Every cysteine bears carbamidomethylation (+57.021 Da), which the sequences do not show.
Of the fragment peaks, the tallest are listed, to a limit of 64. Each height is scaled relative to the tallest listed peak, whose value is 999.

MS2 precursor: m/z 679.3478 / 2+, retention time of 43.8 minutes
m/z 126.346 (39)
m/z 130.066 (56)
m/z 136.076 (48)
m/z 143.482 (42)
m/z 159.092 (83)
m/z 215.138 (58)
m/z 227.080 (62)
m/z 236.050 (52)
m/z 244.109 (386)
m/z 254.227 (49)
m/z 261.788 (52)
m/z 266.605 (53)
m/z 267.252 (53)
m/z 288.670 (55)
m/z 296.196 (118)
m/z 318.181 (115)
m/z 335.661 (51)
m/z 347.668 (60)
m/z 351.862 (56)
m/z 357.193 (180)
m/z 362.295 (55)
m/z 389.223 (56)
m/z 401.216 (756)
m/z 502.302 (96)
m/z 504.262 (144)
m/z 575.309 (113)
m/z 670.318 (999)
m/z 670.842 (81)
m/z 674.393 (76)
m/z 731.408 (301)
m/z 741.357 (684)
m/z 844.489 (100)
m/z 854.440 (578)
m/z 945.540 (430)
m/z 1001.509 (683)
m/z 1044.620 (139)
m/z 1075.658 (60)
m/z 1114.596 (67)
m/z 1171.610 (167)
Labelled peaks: y3+ (401.22), y6+ (670.32), y6++ (335.66), y7+ (741.36), y8+ (854.44), y9+ (1001.51), y10+ (1114.60), y11+ (1171.61), b2+ (244.11), b3+ (357.19), b4+ (504.26), prec-NH3++ (670.84), int(GIF) (318.18), immonium W (159.09)
Assignment: WGIFLAPGDPER
Certainty: 99%
Competing matches: n/a
Modifications: none; Molecular formula: C64H92N16O17; Precursor error: -1.2 ppm; Explained intensity: 69%; From protein: Benzoyl-CoA oxygenase component B (boxB, A0A0D8FYF5); Organism: Ferrimicrobium acidiphilum; Observed mass: 1356.681 Da; Order taken from the database: P7-D9, P10-R12

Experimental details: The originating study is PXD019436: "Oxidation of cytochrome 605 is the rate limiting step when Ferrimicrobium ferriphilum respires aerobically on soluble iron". The biological source of the sample is Ferrimicrobium acidiphilum DSM 19497. Experimental condition: strain: DSM 19497; material: cells. Proteolysis: trypsin. Tandem mass spectra were obtained on Orbitrap Fusion by means of HCD fragmentation.